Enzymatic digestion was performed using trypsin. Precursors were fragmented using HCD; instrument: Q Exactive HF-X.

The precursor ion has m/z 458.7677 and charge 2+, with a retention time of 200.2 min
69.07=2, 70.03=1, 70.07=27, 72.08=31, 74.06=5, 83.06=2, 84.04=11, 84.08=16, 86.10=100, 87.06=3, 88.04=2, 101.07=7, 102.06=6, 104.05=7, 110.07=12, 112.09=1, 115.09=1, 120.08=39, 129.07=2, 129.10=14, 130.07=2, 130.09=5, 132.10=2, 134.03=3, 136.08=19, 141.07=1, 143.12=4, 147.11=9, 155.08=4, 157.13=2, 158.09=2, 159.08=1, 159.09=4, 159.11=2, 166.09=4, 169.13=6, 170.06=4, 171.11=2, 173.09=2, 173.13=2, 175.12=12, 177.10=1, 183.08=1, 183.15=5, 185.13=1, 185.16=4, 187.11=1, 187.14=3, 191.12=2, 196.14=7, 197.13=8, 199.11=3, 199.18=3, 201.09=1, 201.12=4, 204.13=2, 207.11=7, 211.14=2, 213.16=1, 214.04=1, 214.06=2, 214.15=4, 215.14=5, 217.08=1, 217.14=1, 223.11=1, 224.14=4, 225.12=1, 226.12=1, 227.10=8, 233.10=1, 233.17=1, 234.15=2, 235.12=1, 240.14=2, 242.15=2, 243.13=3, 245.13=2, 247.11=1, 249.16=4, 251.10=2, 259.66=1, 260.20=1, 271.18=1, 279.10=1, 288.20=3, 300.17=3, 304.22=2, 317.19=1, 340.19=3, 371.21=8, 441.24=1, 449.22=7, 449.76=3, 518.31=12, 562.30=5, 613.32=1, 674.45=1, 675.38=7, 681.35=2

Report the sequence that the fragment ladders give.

Precursor neutral mass is 915.521 Da (m/z 458.7677, charge state 2+).

From the C-terminus, the y series, with water plus one proton (19.018) as its origin:
y1 175.12: +156.10 = R
y2 288.20: +113.08 = L/I
y3 449.22: +161.02 = C(+58.01)
y4 562.30: +113.08 = L/I
y5 675.38: +113.08 = L/I
End of the y ladder to MH+: 241.15 = a gap that could be L/I + Q

From these steps alone: <241.15>LLC[Carboxymethyl]LR. I and L are not distinguished.

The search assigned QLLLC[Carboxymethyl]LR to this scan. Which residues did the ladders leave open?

QL accounts for the 241.15 gap (calc. 241.143).
Its calculated mass is 915.521 Da, and the precursor gives 915.521.

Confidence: probable, 95%
Assigned peaks: 175.12 = y1; 288.20 = y2; 449.22 = y3; 562.30 = y4; 675.38 = y5; 242.15 = b2; 158.09 = y1-NH3; 271.18 = y2-NH3; 224.14 = b2-H2O; 225.12 = b2-NH3; 101.07 = a1; 214.15 = a2; 449.76 = precursor-H2O^2+; 84.04 = imm Q-NH3; 86.10 = imm L/I; 112.09 = imm R-NH3